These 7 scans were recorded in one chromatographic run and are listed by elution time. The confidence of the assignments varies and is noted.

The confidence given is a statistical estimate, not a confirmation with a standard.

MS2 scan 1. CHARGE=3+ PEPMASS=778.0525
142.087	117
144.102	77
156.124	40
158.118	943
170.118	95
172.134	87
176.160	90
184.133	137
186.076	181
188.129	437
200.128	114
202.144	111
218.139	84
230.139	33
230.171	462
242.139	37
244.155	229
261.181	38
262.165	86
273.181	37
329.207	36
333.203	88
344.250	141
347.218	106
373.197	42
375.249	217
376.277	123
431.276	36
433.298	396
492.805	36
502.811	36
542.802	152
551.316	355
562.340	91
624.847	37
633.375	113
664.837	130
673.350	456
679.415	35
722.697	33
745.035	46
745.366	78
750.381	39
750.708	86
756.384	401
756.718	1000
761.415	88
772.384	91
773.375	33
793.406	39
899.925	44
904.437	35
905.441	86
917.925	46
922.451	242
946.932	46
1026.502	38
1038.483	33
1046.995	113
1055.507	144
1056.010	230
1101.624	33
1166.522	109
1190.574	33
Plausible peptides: {"(+229.16)-RM(+15.99)C(+57.02)K(+229.16)DEDEC(+57.02)AEGK(+229.16) isolated at M+1": "good, 90%"}
Theoretical neutral mass: 2330.1273 Da | Cleavages seen: 8 of 12 | Source protein: Fibrillin-1 (Fbn1, Q61554) | Neutral mass: 2331.136 Da (M+1 peak)
What each peak is:
  376.277 y1 +K(+229.16)
  433.298 y2 +G
  562.340 y3 +E
  633.375 y4 +A
  793.406 y5 +C(+57.02)
  922.451 y6 +E
  1166.522 y8 +ED
  899.925 y11^2+ +C(+57.02)K(+229.16)D
  904.437 y6-H2O
  1101.624 b5-CH4SO
  756.384 parent-CH4SO^3+
  230.171 intact tag
  756.718 parent-CH4SO^3+ isotope
  905.441 y6-H2O isotope

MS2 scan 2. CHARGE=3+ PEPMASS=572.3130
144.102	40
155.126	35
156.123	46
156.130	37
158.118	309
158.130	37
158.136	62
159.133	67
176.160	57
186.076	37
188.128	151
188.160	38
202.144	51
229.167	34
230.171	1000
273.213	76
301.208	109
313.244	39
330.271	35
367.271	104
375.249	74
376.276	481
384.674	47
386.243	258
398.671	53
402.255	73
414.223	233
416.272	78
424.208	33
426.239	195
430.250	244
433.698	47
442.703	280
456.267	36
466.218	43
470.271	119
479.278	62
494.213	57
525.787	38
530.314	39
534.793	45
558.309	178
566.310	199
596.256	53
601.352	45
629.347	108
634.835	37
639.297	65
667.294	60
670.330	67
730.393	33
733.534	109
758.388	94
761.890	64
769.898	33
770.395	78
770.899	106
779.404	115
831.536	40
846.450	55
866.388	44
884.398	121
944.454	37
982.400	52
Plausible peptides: unknown
Neutral mass: 1713.917 Da

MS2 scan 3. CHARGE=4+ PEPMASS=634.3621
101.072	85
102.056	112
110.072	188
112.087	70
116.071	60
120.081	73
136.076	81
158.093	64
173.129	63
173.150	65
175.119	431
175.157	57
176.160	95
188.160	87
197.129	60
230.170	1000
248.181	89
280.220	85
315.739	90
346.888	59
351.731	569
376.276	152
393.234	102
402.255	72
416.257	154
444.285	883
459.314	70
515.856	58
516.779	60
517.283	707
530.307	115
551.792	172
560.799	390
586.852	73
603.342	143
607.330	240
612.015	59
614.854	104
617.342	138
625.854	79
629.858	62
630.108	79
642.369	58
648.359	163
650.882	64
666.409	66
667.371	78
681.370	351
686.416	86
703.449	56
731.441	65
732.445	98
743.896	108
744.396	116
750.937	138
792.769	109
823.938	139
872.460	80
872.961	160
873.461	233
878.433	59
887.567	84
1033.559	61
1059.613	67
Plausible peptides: {"(+229.16)-K(+229.16)DESN(+0.98)SIQLGDLAGNK(+229.16)R isolated at M+1": "good, 90%"}
Theoretical neutral mass: 2532.4116 Da | Cleavages seen: 10 of 16 | Source protein: Microtubule-associated protein (Map4, A0A0G2JFH2) | Neutral mass: 2533.419 Da (M+1 peak)
What each peak is:
  175.119 y1 +R
  703.449 y4 +GNK(+229.16)
  887.567 y6 +LA
  444.285 y6^2+
  1059.613 y8 +GD
  530.307 y8^2+
  586.852 y9^2+ +L
  650.882 y10^2+ +Q
  750.937 y12^2+ +SI
  351.731 b2^2+ +(+229.16)-K(+229.16)D
  416.257 b3^2+ +E
  1033.559 b5 +SN(+0.98)
  517.283 b5^2+
  560.799 b6^2+ +S
  617.342 b7^2+ +I
  681.370 b8^2+ +Q
  823.938 b11^2+ +LGD
  158.093 y1-NH3
  686.416 y4-NH3
  642.369 y10-NH3^2+
  551.792 b6-H2O^2+
  629.858 parent-NH3^4+
  101.072 Imm-Q
  102.056 Imm-E
  112.087 Imm-R-NH3
  230.170 intact tag
  630.108 parent-NH3^4+ isotope

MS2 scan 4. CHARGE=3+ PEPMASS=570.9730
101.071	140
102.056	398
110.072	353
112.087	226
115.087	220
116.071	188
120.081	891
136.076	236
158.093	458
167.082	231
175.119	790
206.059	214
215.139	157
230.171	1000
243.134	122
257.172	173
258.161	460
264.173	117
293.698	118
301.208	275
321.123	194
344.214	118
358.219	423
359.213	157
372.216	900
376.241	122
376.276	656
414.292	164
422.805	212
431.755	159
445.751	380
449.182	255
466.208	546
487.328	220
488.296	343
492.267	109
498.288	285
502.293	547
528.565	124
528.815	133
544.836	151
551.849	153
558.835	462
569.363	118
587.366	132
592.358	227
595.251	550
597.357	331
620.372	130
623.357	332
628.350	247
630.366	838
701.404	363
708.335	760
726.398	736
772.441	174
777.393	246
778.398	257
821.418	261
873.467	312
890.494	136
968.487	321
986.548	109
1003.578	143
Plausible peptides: {"(+229.16)-ERVEFILEQM(+31.99)R": "good, 90%"}
Theoretical neutral mass: 1709.8973 Da | Cleavages seen: 8 of 10 | Source protein: 26S proteasome non-ATPase regulatory subunit 12 (Psmd12, Q9D8W5) | Neutral mass: 1709.897 Da
What each peak is:
  175.119 y1 +R
  466.208 y3 +QM(+31.99)
  595.251 y4 +E
  708.335 y5 +L
  821.418 y6 +I
  968.487 y7 +F
  359.213 b1 +(+229.16)-E
  258.161 b2^2+ +R
  372.216 b4^2+ +VE
  890.494 b5 +F
  445.751 b5^2+
  1003.578 b6 +I
  502.293 b6^2+
  558.835 b7^2+ +L
  623.357 b8^2+ +E
  158.093 y1-NH3
  321.123 y2-NH3
  449.182 y3-NH3
  498.288 b2-NH3
  597.357 b3-NH3
  726.398 b4-NH3
  873.467 b5-NH3
  986.548 b6-NH3
  215.139 internal LE-CO
  243.134 internal LE
  101.071 Imm-Q
  102.056 Imm-E
  112.087 Imm-R-NH3
  120.081 Imm-F
  230.171 intact tag

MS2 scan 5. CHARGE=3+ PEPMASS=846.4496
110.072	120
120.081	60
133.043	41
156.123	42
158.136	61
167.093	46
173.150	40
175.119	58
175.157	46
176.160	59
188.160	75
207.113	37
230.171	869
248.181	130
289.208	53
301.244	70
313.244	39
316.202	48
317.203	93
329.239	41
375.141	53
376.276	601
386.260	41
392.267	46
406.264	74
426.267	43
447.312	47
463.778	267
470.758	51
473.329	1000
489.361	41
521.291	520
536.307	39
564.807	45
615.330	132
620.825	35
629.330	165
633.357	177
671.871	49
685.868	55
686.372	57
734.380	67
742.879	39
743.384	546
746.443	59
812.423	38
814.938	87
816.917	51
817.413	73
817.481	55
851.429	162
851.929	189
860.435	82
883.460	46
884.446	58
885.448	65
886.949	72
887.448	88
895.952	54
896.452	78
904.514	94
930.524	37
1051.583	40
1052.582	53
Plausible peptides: {"(+229.16)-SHK(+229.16)DDSELDFSALC(+57.02)PK(+229.16) isolated at M+1": "firm, 99%"}
Theoretical neutral mass: 2535.3248 Da | Cleavages seen: 14 of 15 | Source protein: Reticulophagy regulator 1 (Retreg1, Q8VE91) | Neutral mass: 2536.327 Da (M+1 peak)
What each peak is:
  376.276 y1 +K(+229.16)
  473.329 y2 +P
  633.357 y3 +C(+57.02)
  746.443 y4 +L
  817.481 y5 +A
  904.514 y6 +S
  1051.583 y7 +F
  317.203 b1 +(+229.16)-S
  406.264 b3^2+ +HK(+229.16)
  463.778 b4^2+ +D
  521.291 b5^2+ +D
  564.807 b6^2+ +S
  629.330 b7^2+ +E
  685.868 b8^2+ +L
  743.384 b9^2+ +D
  816.917 b10^2+ +F
  860.435 b11^2+ +S
  895.952 b12^2+ +A
  734.380 b9-H2O^2+
  851.429 b11-H2O^2+
  851.929 b11-NH3^2+
  886.949 b12-H2O^2+
  887.448 b12-NH3^2+
  289.208 a1
  426.267 a2
  110.072 Imm-H
  120.081 Imm-F
  133.043 Imm-C(cam)
  230.171 intact tag
  686.372 b8^2+ isotope
  817.413 b10^2+ isotope
  896.452 b12^2+ isotope
  1052.582 y7 isotope

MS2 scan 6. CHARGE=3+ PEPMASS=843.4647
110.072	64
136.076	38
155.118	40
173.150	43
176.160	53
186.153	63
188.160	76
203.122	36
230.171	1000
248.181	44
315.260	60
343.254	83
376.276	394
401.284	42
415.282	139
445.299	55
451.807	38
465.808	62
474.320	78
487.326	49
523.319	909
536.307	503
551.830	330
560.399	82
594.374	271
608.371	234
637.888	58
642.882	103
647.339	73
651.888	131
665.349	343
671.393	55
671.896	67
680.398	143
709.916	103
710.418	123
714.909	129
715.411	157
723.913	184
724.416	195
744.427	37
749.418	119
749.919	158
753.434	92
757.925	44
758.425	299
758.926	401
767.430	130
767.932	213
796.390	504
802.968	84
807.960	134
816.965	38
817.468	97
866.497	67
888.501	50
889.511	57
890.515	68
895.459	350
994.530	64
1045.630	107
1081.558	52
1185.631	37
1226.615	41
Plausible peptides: {"(+229.16)-LK(+229.16)ETN(+0.98)GLSGSSVVMEC(+57.02)K(+229.16) isolated at M+1": "good, 90%"}
Theoretical neutral mass: 2526.3642 Da | Cleavages seen: 15 of 16 | Source protein: Titin (Ttn, A2ASS6) | Neutral mass: 2527.372 Da (M+1 peak)
What each peak is:
  376.276 y1 +K(+229.16)
  536.307 y2 +C(+57.02)
  665.349 y3 +E
  796.390 y4 +M
  895.459 y5 +V
  994.530 y6 +V
  1081.558 y7 +S
  343.254 b1 +(+229.16)-L
  415.282 b3^2+ +K(+229.16)E
  465.808 b4^2+ +T
  1045.630 b5 +N(+0.98)
  523.319 b5^2+
  551.830 b6^2+ +G
  608.371 b7^2+ +L
  651.888 b8^2+ +S
  680.398 b9^2+ +G
  723.913 b10^2+ +S
  767.430 b11^2+ +S
  816.965 b12^2+ +V
  866.497 b13^2+ +V
  647.339 y3-H2O
  642.882 b8-H2O^2+
  671.393 b9-H2O^2+
  714.909 b10-H2O^2+
  758.425 b11-H2O^2+
  807.960 b12-H2O^2+
  315.260 a1
  230.171 intact tag
  671.896 b9-H2O^2+ isotope
  715.411 b10-H2O^2+ isotope
  724.416 b10^2+ isotope
  758.926 b11-H2O^2+ isotope
  767.932 b11^2+ isotope
  817.468 b12^2+ isotope

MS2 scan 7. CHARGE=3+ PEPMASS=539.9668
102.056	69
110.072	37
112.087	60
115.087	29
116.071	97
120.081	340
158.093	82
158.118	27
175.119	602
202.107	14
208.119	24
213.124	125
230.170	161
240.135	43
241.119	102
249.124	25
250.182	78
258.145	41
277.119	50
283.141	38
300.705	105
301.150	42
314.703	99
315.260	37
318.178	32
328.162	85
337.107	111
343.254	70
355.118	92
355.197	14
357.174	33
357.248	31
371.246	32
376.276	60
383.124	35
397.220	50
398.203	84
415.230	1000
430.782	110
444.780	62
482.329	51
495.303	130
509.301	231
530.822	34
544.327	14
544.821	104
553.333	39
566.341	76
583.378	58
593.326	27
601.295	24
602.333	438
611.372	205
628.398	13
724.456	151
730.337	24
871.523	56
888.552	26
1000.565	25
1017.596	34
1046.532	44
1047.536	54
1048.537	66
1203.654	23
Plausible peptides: {"(+229.16)-LRELFEADPE(+14.02)R": "good, 90%"}
Theoretical neutral mass: 1616.8725 Da | Cleavages seen: 10 of 10 | Neutral mass: 1616.879 Da
What each peak is:
  175.119 y1 +R
  318.178 y2 +E(+14.02)
  415.230 y3 +P
  208.119 y3^2+
  601.295 y5 +AD
  301.150 y5^2+
  730.337 y6 +E
  343.254 b1 +(+229.16)-L
  250.182 b2^2+ +R
  628.398 b3 +E
  314.703 b3^2+
  371.246 b4^2+ +L
  888.552 b5 +F
  444.780 b5^2+
  1017.596 b6 +E
  509.301 b6^2+
  544.821 b7^2+ +A
  1203.654 b8 +D
  602.333 b8^2+
  158.093 y1-NH3
  397.220 y3-H2O
  398.203 y3-NH3
  482.329 b2-NH3
  611.372 b3-NH3
  724.456 b4-NH3
  871.523 b5-NH3
  1000.565 b6-NH3
  593.326 b8-H2O^2+
  315.260 a1
  213.124 internal PE(+14.02)-CO
  241.119 internal PE(+14.02)
  249.124 internal FE-CO
  277.119 internal FE
  102.056 Imm-E
  112.087 Imm-R-NH3
  120.081 Imm-F
  230.170 intact tag

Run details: Species of origin: Mus musculus. Sample conditions: strain: C57BL/6 background; material: tibialis anterior muscle; health: mixed: healthy and Duchenne muscular dystrophy models; time: 16 weeks of age; multiplexed genotypes: wild type, mdx, mdx52 (3 mice each); fraction: IEF fraction 61. Enzyme used for proteolysis: trypsin. MS/MS on Q Exactive, fragmentation by HCD.